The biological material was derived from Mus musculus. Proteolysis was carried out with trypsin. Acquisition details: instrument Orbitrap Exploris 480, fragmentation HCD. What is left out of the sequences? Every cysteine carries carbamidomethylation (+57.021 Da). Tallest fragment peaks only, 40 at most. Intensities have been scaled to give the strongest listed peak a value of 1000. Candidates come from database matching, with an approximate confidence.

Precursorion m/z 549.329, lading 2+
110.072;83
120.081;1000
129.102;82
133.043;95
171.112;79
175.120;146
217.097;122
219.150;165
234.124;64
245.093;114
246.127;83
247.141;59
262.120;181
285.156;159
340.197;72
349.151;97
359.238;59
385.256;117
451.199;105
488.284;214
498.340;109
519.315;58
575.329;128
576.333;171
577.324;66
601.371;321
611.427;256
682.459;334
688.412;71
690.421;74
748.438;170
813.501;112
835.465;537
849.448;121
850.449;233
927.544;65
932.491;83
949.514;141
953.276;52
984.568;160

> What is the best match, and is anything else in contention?
IGNMALLPLR
Match probability: 0.99
Not ruled out: none

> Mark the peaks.
| m/z | ion |
|---|---|
| 682.459 | y6 |
| 611.427 | y5 |
| 984.568 | y9 |
| 285.156 | b3 |
| 175.120 | y1 |
| 385.256 | y3 |
| 813.501 | y7 |
| 498.340 | y4 |
| 171.112 | b2 |
| 927.544 | y8 |

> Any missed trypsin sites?
Zero missed sites.

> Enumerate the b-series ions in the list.
b2 and b3.